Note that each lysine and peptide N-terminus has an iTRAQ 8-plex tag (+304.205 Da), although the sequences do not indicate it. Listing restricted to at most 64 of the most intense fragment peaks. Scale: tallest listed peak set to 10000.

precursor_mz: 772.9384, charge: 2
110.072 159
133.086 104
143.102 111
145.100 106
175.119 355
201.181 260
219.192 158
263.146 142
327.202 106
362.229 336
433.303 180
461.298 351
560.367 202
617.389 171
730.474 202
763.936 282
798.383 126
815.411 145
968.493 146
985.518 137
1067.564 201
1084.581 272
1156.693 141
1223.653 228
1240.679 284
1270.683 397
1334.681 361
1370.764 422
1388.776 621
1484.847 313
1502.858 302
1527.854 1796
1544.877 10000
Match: GVVGLP[+15.9949]GQRGER (medium, 70%)
Peaks accounted for:
y1 175.119
b1 362.229
a2 433.303
b2 461.298
b3 560.367
b4 617.389
b5 730.474
p-H2O²⁺ 763.936
y7-NH3 798.383
y7 815.411
y9-NH3 968.493
y9 985.518
y10-NH3 1067.564
y10 1084.581
b11 1370.764
p 1544.877

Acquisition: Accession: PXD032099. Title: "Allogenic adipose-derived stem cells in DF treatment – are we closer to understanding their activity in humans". Organism(s): Homo sapiens. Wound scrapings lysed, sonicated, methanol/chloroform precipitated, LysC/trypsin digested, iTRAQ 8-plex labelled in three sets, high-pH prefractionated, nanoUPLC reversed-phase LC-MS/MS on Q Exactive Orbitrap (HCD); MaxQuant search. Experimental condition: material: wound scraping; clinical group: neuropathic diabetic foot ulcer. The sample was digested using trypsin. Measurements were performed with Q Exactive as the instrument. Charge deconvolution was applied to those fragments whose charge was readable.